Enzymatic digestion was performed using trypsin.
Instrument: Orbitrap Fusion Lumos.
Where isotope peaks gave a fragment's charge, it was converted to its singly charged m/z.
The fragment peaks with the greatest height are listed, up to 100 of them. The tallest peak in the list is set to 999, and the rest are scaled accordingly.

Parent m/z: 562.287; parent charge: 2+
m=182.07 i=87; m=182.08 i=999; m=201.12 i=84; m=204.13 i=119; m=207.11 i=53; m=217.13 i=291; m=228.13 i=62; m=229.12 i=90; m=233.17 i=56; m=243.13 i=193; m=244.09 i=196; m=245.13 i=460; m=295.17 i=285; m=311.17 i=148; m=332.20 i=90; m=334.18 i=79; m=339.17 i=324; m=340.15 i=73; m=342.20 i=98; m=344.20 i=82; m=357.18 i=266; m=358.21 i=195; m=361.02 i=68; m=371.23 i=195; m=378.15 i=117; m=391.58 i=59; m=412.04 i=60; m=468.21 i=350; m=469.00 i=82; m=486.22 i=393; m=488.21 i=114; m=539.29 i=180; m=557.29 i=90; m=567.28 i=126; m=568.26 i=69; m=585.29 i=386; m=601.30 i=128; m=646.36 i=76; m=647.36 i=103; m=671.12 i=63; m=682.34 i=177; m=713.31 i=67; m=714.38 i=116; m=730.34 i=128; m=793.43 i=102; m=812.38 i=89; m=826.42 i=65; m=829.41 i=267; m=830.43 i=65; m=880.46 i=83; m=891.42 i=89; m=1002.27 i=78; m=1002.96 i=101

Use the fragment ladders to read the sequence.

The precursor is at m/z 562.287, its charge is 2+, and its neutral mass is 1122.559 Da.

Starting from water plus a proton (19.018), the y series reads from the C-terminus:
y1 182.08: +163.06 = Y
y2 295.17: +113.09 = L/I
y4 539.29: +244.12 = a gap that fits F + P, or L/I + M (order open)
Last y -> MH+ (whole peptide): 584.28 = a gap, not read here

b series, reading in from the N-terminus, initial value a proton (1.007):
b2 244.09: +243.08 = a gap that fits D + Q, or E + N, or G + W (order open)
b3 357.18: +113.09 = L/I
b4 486.22: +129.04 = E
b5 585.29: +99.07 = V
b6 682.34: +97.05 = P
b7 829.41: +147.07 = F
Step from the final b ion to the whole peptide (MH+ - H2O): 276.15 = a gap that fits L/I + Y (order open)

Together the steps give <243.08>LEVPFLY, with each open stretch written as its mass. Any L could be I.

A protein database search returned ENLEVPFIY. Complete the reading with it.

243.08: EN, 243.086 by calculation
The whole peptide comes to 1122.560 Da, against 1122.559 measured.

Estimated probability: 0.99
Identified fragments: 182.08 -> y1; 295.17 -> y2; 539.29 -> y4; 244.09 -> b2; 357.18 -> b3; 486.22 -> b4; 585.29 -> b5; 682.34 -> b6; 829.41 -> b7; 339.17 -> b3-H2O; 340.15 -> b3-NH3; 468.21 -> b4-H2O; 567.28 -> b5-H2O; 568.26 -> b5-NH3; 812.38 -> b7-NH3; 557.29 -> a5; 201.12 -> internal EV-CO; 217.13 -> internal PF-CO; 228.13 -> internal NL; 229.12 -> internal EV; 243.13 -> internal LE; 245.13 -> internal PF; 342.20 -> internal LEV; 344.20 -> internal VPF; 358.21 -> internal PFI